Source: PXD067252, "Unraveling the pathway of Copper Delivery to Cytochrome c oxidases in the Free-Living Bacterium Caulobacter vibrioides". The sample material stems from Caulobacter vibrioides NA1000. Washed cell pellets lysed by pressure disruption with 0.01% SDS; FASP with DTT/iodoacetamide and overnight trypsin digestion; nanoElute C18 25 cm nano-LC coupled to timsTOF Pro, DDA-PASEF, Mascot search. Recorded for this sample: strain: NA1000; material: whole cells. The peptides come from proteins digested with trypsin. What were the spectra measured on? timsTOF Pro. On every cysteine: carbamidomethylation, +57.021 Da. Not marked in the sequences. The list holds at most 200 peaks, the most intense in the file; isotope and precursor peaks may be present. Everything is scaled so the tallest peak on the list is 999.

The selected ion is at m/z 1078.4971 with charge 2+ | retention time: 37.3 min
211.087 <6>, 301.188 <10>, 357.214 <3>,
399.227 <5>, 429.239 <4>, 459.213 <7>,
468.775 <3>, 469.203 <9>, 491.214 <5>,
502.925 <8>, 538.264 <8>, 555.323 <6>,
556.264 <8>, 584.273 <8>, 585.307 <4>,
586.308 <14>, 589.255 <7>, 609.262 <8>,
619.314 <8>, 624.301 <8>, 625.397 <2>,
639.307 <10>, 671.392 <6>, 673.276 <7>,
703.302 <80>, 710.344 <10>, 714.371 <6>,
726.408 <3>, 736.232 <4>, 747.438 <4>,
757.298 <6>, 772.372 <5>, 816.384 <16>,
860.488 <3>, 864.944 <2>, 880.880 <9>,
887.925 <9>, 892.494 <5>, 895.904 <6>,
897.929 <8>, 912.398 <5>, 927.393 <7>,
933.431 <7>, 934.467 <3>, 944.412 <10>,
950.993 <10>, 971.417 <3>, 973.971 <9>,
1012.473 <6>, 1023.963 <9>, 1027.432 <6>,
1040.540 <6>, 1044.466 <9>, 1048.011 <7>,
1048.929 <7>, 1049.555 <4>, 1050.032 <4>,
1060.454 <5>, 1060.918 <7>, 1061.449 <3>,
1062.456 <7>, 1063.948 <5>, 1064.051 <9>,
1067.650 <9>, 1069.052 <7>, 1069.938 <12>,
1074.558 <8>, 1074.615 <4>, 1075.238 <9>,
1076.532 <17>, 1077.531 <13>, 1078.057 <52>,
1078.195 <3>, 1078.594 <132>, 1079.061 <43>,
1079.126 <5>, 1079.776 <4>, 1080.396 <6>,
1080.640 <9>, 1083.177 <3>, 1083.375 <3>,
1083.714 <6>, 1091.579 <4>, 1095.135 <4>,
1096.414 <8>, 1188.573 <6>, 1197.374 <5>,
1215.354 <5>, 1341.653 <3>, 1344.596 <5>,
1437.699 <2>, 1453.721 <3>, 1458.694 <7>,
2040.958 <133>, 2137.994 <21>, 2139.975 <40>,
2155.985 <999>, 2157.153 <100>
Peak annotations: 491.214 y5+; 584.273 b6+; 703.302 y7+; 816.384 y8+; 1012.473 y20-NH3++; 1062.456 b11-H2O+; 1076.532 y10+; 1077.531 y10+ M+1; 1458.694 y13+; 2040.958 y20+; 2155.985 p+
Peptide: DPQSGVGGMNHFLLPDSGDGR 0.60